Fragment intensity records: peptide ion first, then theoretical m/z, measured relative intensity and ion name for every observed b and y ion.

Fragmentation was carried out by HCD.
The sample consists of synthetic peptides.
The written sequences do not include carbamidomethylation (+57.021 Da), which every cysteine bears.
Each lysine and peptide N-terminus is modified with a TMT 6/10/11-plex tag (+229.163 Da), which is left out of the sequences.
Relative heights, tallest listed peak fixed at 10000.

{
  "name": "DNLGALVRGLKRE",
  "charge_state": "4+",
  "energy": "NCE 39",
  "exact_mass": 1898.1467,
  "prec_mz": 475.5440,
  "peaks": [[345.1971, 2000, "b1"], [400.5977, 300, "y8^3"], [416.2661, 900, "y5^2"], [443.2839, 10000, "y10^3"], [459.2401, 7900, "b2"], [518.9929, 1200, "y12^3"], [532.6714, 700, "b11^3"], [572.3242, 600, "b3"], [600.3929, 700, "y8^2"], [629.3456, 2600, "b4"], [635.9115, 400, "y9^2"], [664.4222, 1300, "y10^2"], [700.3827, 1899, "b5"], [720.9642, 500, "y11^2"], [777.9857, 400, "y12^2"], [813.4668, 700, "b6"]]
}

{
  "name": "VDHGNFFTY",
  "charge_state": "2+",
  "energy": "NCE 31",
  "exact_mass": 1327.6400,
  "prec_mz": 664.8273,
  "peaks": [[182.0812, 500, "y1"], [283.1288, 1100, "y2"], [319.6766, 1000, "b4^2"], [376.6981, 10000, "b5^2"], [430.1973, 100, "y3"], [444.2656, 1100, "b2"], [450.2323, 8901, "b6^2"], [523.7665, 1899, "b7^2"], [574.2903, 900, "b8^2"], [581.3245, 1801, "b3"], [638.3459, 800, "b4"], [752.3889, 2000, "b5"], [899.4573, 1500, "b6"], [1046.5258, 700, "b7"]]
}

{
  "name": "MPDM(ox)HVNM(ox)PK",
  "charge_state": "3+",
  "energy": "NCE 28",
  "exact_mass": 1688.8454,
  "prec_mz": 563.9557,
  "peaks": [[361.2107, 769, "b1"], [367.7071, 769, "y4^2"], [376.2757, 769, "y1"], [429.1960, 9229, "b5^2"], [473.3285, 10000, "y2"], [478.7302, 6924, "b6^2"], [485.7707, 769, "y6^2"], [535.7516, 5386, "b7^2"], [559.2884, 7690, "y7^2"], [573.2904, 8462, "b3"], [609.2693, 4614, "b8^2"], [620.3639, 1538, "y3"], [665.3282, 769, "y9^2"], [720.3258, 1538, "b4"], [734.4068, 5386, "y4"], [857.3847, 769, "b5"]]
}

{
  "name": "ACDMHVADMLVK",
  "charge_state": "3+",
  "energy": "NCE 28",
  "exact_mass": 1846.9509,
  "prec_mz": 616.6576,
  "peaks": [[376.2757, 3701, "y1"], [422.6858, 10000, "b5^2"], [472.2200, 4399, "b6^2"], [475.3441, 4600, "y2"], [507.7386, 2700, "b7^2"], [565.2520, 10000, "b8^2"], [571.3337, 300, "y8^2"], [576.2649, 2700, "b3"], [588.4282, 2800, "y3"], [630.7723, 3999, "b9^2"], [636.8539, 1200, "y9^2"], [687.3143, 2200, "b10^2"], [707.3054, 2100, "b4"], [719.4687, 1700, "y4"], [736.8485, 500, "b11^2"], [834.4957, 1700, "y5"], [844.3643, 600, "b5"], [905.5328, 3000, "y6"], [1004.6012, 500, "y7"]]
}

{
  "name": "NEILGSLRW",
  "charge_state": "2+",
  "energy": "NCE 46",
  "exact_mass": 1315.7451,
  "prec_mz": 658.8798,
  "peaks": [[205.0972, 300, "y1"], [344.2131, 2700, "b1"], [361.1983, 500, "y2"], [473.2557, 10000, "b2"], [556.8349, 200, "b8^2"], [561.3143, 100, "y4"], [586.3398, 6201, "b3"], [618.3358, 500, "y5"], [699.4238, 1899, "b4"], [731.4199, 600, "y6"], [756.4453, 2600, "b5"], [843.4774, 1400, "b6"], [844.5040, 1200, "y7"], [973.5466, 2400, "y8"]]
}

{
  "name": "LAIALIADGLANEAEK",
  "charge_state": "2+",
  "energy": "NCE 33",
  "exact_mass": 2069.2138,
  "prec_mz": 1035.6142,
  "peaks": [[343.2543, 4399, "b1"], [376.2757, 4299, "y1"], [414.2914, 7798, "b2"], [505.3183, 1801, "y2"], [527.3754, 8301, "b3"], [576.3555, 3101, "y3"], [598.4125, 9502, "b4"], [705.3980, 1300, "y4"], [711.4966, 10000, "b5"], [819.4410, 2400, "y5"], [824.5807, 7402, "b6"], [890.4781, 3401, "y6"], [895.6178, 2900, "b7"], [1003.5621, 900, "y7"], [1010.6448, 5898, "b8"], [1060.5836, 8398, "y8"], [1067.6663, 1400, "b9"], [1175.6106, 3101, "y9"], [1180.7502, 1500, "b10"], [1246.6477, 6602, "y10"], [1251.7874, 1200, "b11"], [1359.7317, 3601, "y11"], [1365.8303, 200, "b12"], [1472.8158, 2100, "y12"], [1494.8729, 500, "b13"], [1543.8529, 2500, "y13"], [1565.9100, 300, "b14"], [1656.9370, 700, "y14"], [1694.9526, 400, "b15"], [1727.9741, 700, "y15"]]
}

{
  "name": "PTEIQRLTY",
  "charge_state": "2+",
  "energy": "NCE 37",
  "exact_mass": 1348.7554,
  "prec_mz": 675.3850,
  "peaks": [[182.0812, 1700, "y1"], [283.1288, 1700, "y2"], [428.2707, 1200, "b2"], [477.7821, 4399, "b6^2"], [534.3242, 700, "b7^2"], [552.3140, 1000, "y4"], [557.3132, 10000, "b3"], [584.8480, 1400, "b8^2"], [670.3973, 7300, "b4"], [680.3726, 1300, "y5"], [793.4567, 3999, "y6"], [798.4559, 3501, "b5"], [922.4993, 1600, "y7"], [1023.5469, 2100, "y8"]]
}

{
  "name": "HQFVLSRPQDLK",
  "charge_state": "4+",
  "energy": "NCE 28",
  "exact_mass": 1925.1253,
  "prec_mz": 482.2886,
  "peaks": [[184.1182, 200, "b1^2"], [248.1475, 2700, "b2^2"], [321.6817, 3701, "b3^2"], [367.2291, 2400, "b1"], [371.2159, 1100, "b4^2"], [376.2757, 500, "y1"], [395.9099, 100, "y8^3"], [415.2527, 100, "y5^2"], [427.7579, 100, "b5^2"], [471.2740, 100, "b6^2"], [479.9315, 200, "b10^3"], [489.3598, 600, "y2"], [493.3032, 300, "y6^2"], [495.2877, 1899, "b2"], [520.6417, 100, "y11^3"], [536.8193, 3301, "y7^2"], [593.3613, 10000, "y8^2"], [604.3867, 100, "y3"], [642.3561, 1000, "b3"], [642.8955, 5400, "y9^2"], [716.4297, 1801, "y10^2"], [719.3936, 200, "b10^2"], [741.4245, 200, "b4"], [780.4590, 100, "y11^2"], [829.4981, 200, "y5"]]
}

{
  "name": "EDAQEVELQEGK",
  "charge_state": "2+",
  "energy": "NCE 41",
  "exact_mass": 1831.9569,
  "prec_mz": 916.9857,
  "peaks": [[359.2128, 3301, "b1"], [376.2757, 3701, "y1"], [433.2972, 5098, "y2"], [474.2397, 10000, "b2"], [545.2769, 2200, "b3"], [562.3398, 3701, "y3"], [673.3354, 6001, "b4"], [690.3984, 3401, "y4"], [802.3781, 8101, "b5"], [803.4824, 1400, "y5"], [901.4465, 4399, "b6"], [932.5250, 2700, "y6"], [1030.4890, 4900, "b7"], [1143.5731, 2600, "b8"], [1271.6317, 900, "b9"]]
}

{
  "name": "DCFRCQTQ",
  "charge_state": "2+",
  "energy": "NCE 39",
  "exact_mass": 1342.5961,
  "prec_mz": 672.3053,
  "peaks": [[147.0764, 6313, "y1"], [248.1241, 4316, "y2"], [345.1971, 10000, "b1"], [404.7023, 6528, "b4^2"], [484.7176, 2316, "b5^2"], [505.2278, 8525, "b2"], [536.2133, 632, "y4"], [548.7469, 2632, "b6^2"], [599.2708, 2947, "b7^2"], [652.2962, 6001, "b3"], [692.3145, 947, "y5"], [808.3973, 842, "b4"], [839.3829, 1368, "y6"], [968.4280, 1368, "b5"], [999.4135, 9580, "y7"], [1096.4866, 632, "b6"]]
}